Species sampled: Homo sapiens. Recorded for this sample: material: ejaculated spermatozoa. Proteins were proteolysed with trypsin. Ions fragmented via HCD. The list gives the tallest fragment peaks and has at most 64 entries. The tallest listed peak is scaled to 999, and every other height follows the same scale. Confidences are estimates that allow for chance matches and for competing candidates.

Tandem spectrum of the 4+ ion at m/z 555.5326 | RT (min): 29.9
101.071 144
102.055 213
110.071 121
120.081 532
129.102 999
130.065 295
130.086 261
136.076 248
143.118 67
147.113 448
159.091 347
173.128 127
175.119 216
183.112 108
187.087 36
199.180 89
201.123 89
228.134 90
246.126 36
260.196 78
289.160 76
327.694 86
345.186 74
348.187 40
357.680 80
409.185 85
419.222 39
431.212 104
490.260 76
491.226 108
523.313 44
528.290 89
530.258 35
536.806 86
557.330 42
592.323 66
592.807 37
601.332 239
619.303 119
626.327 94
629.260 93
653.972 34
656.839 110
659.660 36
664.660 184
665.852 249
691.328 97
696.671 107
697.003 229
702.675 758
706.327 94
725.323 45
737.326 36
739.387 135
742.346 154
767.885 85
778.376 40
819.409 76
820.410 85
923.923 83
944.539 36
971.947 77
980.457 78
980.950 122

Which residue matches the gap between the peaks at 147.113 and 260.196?
The gap is 113.083, which matches leucine or isoleucine (L/I), residue mass 113.084.

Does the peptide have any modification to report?
No, none to report.

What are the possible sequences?
LNDRNEFEEQAKREEALK, probability 99%

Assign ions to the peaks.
[(101.071, "imm Q"), (102.055, "imm E"), (120.081, "imm F"), (129.102, "y1-H2O"), (130.086, "y1-NH3"), (147.113, "y1"), (228.134, "b2"), (260.196, "y2"), (528.290, "y9-NH3 2+"), (536.806, "y9 2+"), (592.323, "y10-H2O 2+"), (592.807, "y10-NH3 2+"), (601.332, "y10 2+"), (626.327, "y15 3+"), (653.972, "b16 3+"), (656.839, "y11-H2O 2+"), (664.660, "y16 3+"), (665.852, "y11 2+"), (702.675, "y17 3+"), (725.323, "b6-NH3"), (739.387, "y12 2+"), (742.346, "b6"), (944.539, "y8"), (971.947, "b16-NH3 2+"), (980.457, "b16 2+"), (980.950, "b16 2+ isotope")]